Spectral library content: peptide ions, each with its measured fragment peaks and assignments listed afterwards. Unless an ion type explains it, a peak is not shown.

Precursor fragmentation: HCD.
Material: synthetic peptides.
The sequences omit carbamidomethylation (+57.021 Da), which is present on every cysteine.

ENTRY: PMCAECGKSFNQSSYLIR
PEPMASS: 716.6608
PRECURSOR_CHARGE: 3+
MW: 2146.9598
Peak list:
	136.076 100 immonium Y
	1214.616 96 y10
	201.105 95 a2
	960.437 85 y16²⁺
	738.412 77 y6
	120.081 75 immonium F
	175.119 72 y1
	980.517 54 y8
	1127.598 50 y9
	1025.969 44 y17²⁺
	133.043 44 immonium C(cam)
	780.389 43 y13²⁺
	229.100 42 b2
	880.437 42 y15²⁺
	866.478 41 y7
	951.941 39 y16-NH3²⁺
	389.136 38 b3
	186.124 33 int(GK)
	651.388 31 y5
	361.120 29 int(CAE)
	102.055 27 immonium E
	849.436 26 y7-NH3
	844.909 25 y14²⁺
	401.288 23 y3
	216.099 23 int(QS)
ID confidence: very high, 99%

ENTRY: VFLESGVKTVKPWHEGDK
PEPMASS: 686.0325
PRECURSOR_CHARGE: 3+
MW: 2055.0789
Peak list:
	219.149 100 a2
	905.479 88 y16²⁺
	120.081 76 immonium F
	129.102 68 y1-H2O
	868.394 63 y7
	247.144 60 b2
	848.934 55 y15²⁺
	784.418 45 y14²⁺
	1196.601 27 y10
	979.016 27 y17²⁺
	147.113 23 y1
	839.929 22 y15-H2O²⁺
	585.262 19 y5
	110.071 19 immonium H
	243.133 19 int(LE)
	996.491 19 y8
	448.204 19 y4
	896.484 17 y16-H2O²⁺
	233.164 17 int(FL-CO)
	1324.716 16 y11
	215.139 13 int(LE-CO)
	261.158 12 int(FL)
	130.086 12 y1-NH3
	319.161 11 y3
	896.972 11 y16-NH3²⁺
	740.903 10 y13²⁺
	850.387 9 y7-H2O
	775.414 9 y14-H2O²⁺
	434.704 9 y7²⁺
ID confidence: very high, 99%

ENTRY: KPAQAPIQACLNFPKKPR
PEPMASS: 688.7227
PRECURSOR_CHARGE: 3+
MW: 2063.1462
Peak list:
	120.081 100 immonium F
	625.414 97 y5
	886.528 50 y7
	272.172 40 y2
	1230.679 39 y10
	496.288 33 b5
	297.154 31 int(PAQ)
	234.124 30 int(NF-CO)
	1159.631 28 y9
	226.156 28 b2
	772.487 28 y6
	706.427 25 b7
	175.118 24 y1
	133.043 23 immonium C(cam)
	211.144 21 int(PI)
	240.135 21 b5-NH3²⁺
	368.192 20 int(PAQA)
	183.149 18 int(PI-CO)
	999.611 18 y8
	784.939 18 y13²⁺
	339.203 18 int(PIQ)
	262.120 16 int(NF)
	905.517 16 b9
	479.261 15 b5-NH3
	169.097 14 int(PA)
	1358.736 14 y11
	834.485 14 b8
	141.102 13 int(PA-CO)
	313.211 13 y5²⁺
	1568.871 13 y13
	200.103 12 int(AQ)
	408.226 12 b4-NH3
	400.266 11 y3
	679.872 11 y11²⁺
	101.071 11 immonium Q
	255.145 10 y2-NH3
	528.360 10 y4
	869.502 9 y7-NH3
ID confidence: very high, 99%